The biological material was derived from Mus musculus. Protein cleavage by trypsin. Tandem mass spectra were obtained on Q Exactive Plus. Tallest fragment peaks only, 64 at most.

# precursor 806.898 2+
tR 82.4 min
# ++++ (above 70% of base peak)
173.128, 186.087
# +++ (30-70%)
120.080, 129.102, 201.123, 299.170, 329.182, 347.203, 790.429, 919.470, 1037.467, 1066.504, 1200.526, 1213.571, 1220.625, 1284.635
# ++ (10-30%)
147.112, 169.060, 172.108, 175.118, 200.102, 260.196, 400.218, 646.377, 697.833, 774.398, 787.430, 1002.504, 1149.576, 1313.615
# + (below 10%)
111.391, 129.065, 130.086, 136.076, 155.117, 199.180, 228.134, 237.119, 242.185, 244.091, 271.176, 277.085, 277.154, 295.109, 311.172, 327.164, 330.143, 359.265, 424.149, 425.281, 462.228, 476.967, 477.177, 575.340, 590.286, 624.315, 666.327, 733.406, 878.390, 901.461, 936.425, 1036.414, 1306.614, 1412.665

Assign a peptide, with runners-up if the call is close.
TVQAFM(ox)EGSASEVLK
Confidence in the match: confident

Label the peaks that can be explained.
120.080,immonium F
129.102,y1-H2O+
130.086,y1-NH3+
147.112,y1+
172.108,internal QA-CO
173.128,a2+
200.102,internal QA
201.123,b2+
228.134,internal VQ
242.185,y2-H2O+
260.196,y2+
277.085,internal M(ox)E
295.109,internal FM(ox)
299.170,internal VQA
311.172,b3-H2O+
329.182,b3+
359.265,y3+
400.218,b4+
424.149,internal FM(ox)E
575.340,y5+
646.377,y6+
697.833,y13-H2O++
733.406,y7+
790.429,y8+
901.461,y9-H2O+
919.470,y9+
1002.504,y10-CH4SO+
1066.504,y10+
1149.576,y11-CH4SO+
1213.571,y11+
1412.665,y13+